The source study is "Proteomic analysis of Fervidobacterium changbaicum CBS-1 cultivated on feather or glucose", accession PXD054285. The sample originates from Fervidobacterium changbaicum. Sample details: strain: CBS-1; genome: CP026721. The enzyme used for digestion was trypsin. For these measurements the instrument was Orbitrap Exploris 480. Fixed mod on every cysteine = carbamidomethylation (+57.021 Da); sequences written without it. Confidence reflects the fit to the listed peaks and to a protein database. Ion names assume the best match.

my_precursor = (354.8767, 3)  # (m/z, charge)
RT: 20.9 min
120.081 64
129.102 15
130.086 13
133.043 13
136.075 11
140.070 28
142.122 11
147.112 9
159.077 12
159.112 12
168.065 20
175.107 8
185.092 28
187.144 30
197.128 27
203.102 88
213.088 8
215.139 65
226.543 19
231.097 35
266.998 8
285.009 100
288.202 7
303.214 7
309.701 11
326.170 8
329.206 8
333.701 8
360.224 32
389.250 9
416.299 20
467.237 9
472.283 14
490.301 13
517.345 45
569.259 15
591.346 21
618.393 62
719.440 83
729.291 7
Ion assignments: 147.112: y1; 303.214: y2; 416.299: y3; 517.345: y4; 618.393: y5; 309.701: y5++; 719.440: y6; 360.224: y6++; 231.097: b2; 129.102: y1-H2O; 130.086: y1-NH3; 472.283: y8-H2O++; 213.088: b2-H2O; 326.170: b3-H2O; 203.102: a2; 187.144: internal IT-CO; 197.128: internal IT-H2O; 215.139: internal IT
Assignment: TEITTTLRK
Posterior probability: 99%
Chemical formula: C45H83N13O16
Calculated monoisotopic mass: 1061.6081 Da
Bonds covered: 7 of 8
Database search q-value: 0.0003
From protein: Ig-like domain (Group 3) (CBS1_04245, A0ABX5QRR5)
Protein positions: 197-205
Organism: Fervidobacterium changbaicum
Neutral mass: 1061.608 Da
Cleavage: one end was not made by the enzyme
Residues whose order the peaks leave open: T1-E2